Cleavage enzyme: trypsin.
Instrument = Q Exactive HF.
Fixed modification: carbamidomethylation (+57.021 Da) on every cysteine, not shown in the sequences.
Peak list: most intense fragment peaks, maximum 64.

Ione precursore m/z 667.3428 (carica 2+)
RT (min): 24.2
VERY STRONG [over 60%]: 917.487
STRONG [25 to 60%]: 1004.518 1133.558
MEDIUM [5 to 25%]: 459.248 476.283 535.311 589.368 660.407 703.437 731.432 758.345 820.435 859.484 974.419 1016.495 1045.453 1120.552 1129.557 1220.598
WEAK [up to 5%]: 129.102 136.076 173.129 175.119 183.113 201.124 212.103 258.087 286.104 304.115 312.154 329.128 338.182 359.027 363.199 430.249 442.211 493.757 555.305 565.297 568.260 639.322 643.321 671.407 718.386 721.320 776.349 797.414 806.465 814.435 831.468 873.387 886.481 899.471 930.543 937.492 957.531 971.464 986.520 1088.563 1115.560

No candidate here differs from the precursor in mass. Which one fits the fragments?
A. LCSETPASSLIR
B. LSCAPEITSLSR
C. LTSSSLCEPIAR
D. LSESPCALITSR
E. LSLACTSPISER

The peptide is LSESPCALITSR (D).

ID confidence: 0.99
Peaks accounted for:
  173.129 a2
  175.119 y1
  183.113 b2-18
  201.124 b2
  286.104 internal SES-18
  304.115 internal SES
  312.154 b3-18
  329.128 internal PCA
  363.199 y3
  442.211 internal PCAL
  459.248 y8^2+
  476.283 y4
  493.757 y9-18^2+
  589.368 y5
  660.407 y6
  820.435 y7
  899.471 y8-18
  917.487 y8
  1004.518 y9
  1115.560 y10-18
  1133.558 y10
  1220.598 y11